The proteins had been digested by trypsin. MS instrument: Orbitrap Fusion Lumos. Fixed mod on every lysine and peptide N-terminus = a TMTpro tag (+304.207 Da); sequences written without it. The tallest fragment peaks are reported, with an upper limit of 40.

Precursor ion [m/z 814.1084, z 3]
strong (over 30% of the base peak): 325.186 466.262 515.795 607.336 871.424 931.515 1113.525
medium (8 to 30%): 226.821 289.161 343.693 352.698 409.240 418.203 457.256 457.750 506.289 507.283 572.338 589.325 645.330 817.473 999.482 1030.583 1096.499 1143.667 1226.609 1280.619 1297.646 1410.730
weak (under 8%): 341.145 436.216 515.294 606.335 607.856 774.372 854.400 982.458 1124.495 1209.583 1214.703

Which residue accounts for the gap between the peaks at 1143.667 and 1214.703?
Observed 71.036, residue mass 71.037, matched to alanine (A).

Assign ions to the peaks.
mz,ion
289.161,y2 +NR
418.203,y3 +E
645.330,y5 +NI
774.372,y6 +E
871.424,y7 +P
436.216,y7++
999.482,y8 +Q
1113.525,y9 +N
1226.609,y10 +L
1297.646,y11 +A
1410.730,y12 +L
506.289,b2 +SN
607.336,b3 +T
817.473,b5 +PL
931.515,b6 +N
1030.583,b7 +V
1143.667,b8 +L
1214.703,b9 +A
854.400,y7-NH3
982.458,y8-NH3
1096.499,y9-NH3
1209.583,y10-NH3
1280.619,y11-NH3
589.325,b3-H2O
325.186,int PLN
341.145,int PEN

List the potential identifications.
{"SNTPLNVLALNQPENIENR": 0.99}

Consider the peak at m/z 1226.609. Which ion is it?
m/z 1226.609 is y10: the last 10 residues (LNQPENIENR), charge 1+.